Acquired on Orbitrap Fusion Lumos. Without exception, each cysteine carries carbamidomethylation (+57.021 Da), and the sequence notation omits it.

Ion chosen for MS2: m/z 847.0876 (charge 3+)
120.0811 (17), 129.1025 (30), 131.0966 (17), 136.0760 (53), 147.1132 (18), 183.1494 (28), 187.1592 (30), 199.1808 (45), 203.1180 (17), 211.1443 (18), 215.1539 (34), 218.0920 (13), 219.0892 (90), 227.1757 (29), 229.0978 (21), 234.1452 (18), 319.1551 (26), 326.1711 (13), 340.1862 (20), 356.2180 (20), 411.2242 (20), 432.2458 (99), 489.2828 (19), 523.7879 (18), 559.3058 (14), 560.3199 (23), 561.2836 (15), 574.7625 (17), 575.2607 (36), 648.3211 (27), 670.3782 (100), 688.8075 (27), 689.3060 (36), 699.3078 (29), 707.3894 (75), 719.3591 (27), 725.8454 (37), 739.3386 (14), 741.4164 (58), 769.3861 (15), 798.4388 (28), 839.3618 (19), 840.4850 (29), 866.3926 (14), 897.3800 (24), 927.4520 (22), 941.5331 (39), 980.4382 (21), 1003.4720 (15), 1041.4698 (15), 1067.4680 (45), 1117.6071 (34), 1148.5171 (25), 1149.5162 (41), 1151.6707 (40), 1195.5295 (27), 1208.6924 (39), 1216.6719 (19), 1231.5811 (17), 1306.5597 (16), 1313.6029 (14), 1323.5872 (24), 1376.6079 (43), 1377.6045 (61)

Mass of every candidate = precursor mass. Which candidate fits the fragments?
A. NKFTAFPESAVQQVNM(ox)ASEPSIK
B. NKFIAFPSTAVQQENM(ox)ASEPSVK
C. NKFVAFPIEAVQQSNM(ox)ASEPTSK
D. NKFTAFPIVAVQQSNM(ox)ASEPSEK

Candidate C. Matches among the b and y ions: 1 for A, 2 for B, 18 for C and 2 for D.

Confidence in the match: 99%
Fragment ions:
mz,ion
147.11,y1 +K
234.15,y2 +S
432.25,y4 +PT
561.28,y5 +E
648.32,y6 +S
719.36,y7 +A
866.39,y8 +M(ox)
980.44,y9 +N
1067.47,y10 +S
1195.53,y11 +Q
1323.59,y12 +Q
489.28,b4
560.32,b5 +A
707.39,b6 +F
523.79,b9 2+ +PIE
1117.61,b10 +A
559.31,b10 2+
1216.67,b11 +V
129.10,y1-H2O
1003.47,y10-CH4SO
1306.56,y12-NH3
340.19,internal-PIE
411.22,internal-PIEA
120.08,immonium F